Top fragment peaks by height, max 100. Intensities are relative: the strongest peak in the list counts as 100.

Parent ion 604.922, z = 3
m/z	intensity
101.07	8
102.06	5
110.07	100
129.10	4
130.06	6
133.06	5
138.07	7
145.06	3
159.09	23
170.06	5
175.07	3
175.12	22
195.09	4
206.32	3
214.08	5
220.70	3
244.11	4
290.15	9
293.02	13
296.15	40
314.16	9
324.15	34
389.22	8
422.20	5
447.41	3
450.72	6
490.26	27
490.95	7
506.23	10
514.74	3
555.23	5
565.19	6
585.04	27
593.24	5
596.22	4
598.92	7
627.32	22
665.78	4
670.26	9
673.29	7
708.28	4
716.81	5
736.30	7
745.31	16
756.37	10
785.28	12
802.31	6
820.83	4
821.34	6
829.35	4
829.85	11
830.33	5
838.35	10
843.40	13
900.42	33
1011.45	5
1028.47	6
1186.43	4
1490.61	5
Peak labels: [(175.12, "y_1"), (290.15, "y_2"), (389.22, "y_3"), (490.26, "y_4"), (627.32, "y_5"), (314.16, "y_5++"), (756.37, "y_6"), (843.40, "y_7"), (422.20, "y_7++"), (900.42, "y_8"), (450.72, "y_8++"), (1028.47, "y_9"), (514.74, "y_9++"), (673.29, "y_12++"), (716.81, "y_13++"), (745.31, "y_14++"), (838.35, "y_15++"), (324.15, "b_2"), (555.23, "b_5"), (670.26, "b_6"), (1011.45, "y_9-NH3"), (506.23, "y_9-NH3++"), (736.30, "y_14-H2O++"), (829.35, "y_15-H2O++"), (296.15, "a_2"), (598.92, "parent-H2O+++"), (145.06, "internal GS"), (175.07, "internal SS"), (244.11, "internal WG"), (101.07, "Imm-Q"), (102.06, "Imm-E"), (110.07, "Imm-H"), (159.09, "Imm-W")]
Possible identities: {"HWGSSDDQGSEHTVDR": "confident"}
Chemical formula: C73H105N25O30 | Calculated mass: 1811.7459 Da | Cleavages seen: 15 of 15 | Protein: Carbonic anhydrase 2 (CA2, P00921) | Position in protein: 96-111 | Protein's organism: Bos taurus | Neutral mass: 1811.744 Da | Peptide ends: one end was not made by the enzyme

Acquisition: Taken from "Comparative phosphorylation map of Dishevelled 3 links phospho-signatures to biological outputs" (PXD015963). Taxonomy: Homo sapiens. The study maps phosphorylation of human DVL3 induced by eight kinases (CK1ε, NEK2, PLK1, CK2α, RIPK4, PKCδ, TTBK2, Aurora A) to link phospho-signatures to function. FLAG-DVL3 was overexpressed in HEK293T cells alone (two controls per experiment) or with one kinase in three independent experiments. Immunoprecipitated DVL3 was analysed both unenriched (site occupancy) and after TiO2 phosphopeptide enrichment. Experimental condition: strain: HEK293T; material: cells, anti-FLAG immunoprecipitate (DVL3 gel band); genotype: FLAG-DVL3 overexpression; treatment: PKCδ co-expression; extract: unenriched digest. Protease: trypsin. The instrument in this experiment was LTQ Orbitrap Elite; ions were fragmented by HCD.